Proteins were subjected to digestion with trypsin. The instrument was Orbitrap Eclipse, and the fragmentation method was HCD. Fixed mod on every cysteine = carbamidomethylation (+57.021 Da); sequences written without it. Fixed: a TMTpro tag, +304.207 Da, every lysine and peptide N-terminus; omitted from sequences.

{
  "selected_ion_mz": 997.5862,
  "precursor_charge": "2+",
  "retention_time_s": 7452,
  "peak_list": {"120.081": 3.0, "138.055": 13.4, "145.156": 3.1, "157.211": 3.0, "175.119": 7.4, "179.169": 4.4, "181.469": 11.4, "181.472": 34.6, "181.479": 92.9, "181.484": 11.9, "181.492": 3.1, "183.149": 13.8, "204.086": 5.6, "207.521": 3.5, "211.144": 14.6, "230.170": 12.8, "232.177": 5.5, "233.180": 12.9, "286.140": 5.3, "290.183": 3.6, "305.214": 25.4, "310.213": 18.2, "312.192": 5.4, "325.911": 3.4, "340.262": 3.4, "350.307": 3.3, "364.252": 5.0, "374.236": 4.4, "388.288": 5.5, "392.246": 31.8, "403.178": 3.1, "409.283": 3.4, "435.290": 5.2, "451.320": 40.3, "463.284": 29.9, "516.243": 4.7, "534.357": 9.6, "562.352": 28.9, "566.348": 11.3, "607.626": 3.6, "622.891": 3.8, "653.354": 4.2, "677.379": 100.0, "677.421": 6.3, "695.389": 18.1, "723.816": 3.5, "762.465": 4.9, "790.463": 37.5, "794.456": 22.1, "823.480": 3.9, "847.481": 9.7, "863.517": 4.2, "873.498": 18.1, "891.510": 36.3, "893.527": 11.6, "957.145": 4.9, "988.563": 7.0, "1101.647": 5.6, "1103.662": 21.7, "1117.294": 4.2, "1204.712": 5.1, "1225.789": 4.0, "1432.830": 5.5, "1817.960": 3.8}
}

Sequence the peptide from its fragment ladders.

The precursor at m/z 997.5862 with charge 2+ has a neutral mass of 1993.158 Da.

y ladder, read from the C-terminal end, beginning with water plus a proton (19.018):
y1 451.320: +432.302 = K(+304.21)
y2 566.348: +115.028 = D
y3 695.389: +129.041 = E
y4 794.456: +99.067 = V
y5 893.527: +99.071 = V
y7 1103.662: +210.135 = tentatively L/I + P, order unknown
y8 1204.712: +101.050 = T
y10 1432.830: +228.118 = tentatively D + L/I, or E + V, order unknown
From the last y ion to the intact peptide (MH+): 561.34 = tentatively A + W, after taking off the terminal +304.21, order unknown

b series, read from the N-terminus, starting from a proton (1.007):
b1 392.246: +391.239 = S with the terminal +304.21
b2 463.284: +71.038 = A
b3 562.352: +99.068 = V
b4 677.379: +115.027 = D
b5 790.463: +113.084 = L/I
b6 891.510: +101.047 = T
b7 988.563: +97.053 = P
b8 1101.647: +113.084 = L/I

The peptide SAVDLTPIVVEDK is the match, with a theoretical mass of 1993.159 Da. The steps do not tell L from I, so the letters chosen there are not shown by the ladders.

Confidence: near certain, 99%
Assigned peaks:
183.149  PI-CO internal
211.144  PI internal
286.140  AVD internal
305.214  whole tag
310.213  PIV internal
312.192  LTP internal
364.252  a_1
392.246  b_1
409.283  PIVV internal
435.290  a_2
451.320  y_1
463.284  b_2
534.357  a_3
562.352  b_3
566.348  y_2
653.354  PIVVED internal
677.379  b_4
695.389  y_3
762.465  a_5
790.463  b_5
794.456  y_4
863.517  a_6
873.498  b_6-H2O
891.510  b_6
893.527  y_5
988.563  b_7
1101.647  b_8
1103.662  y_7
1204.712  y_8
1432.830  y_10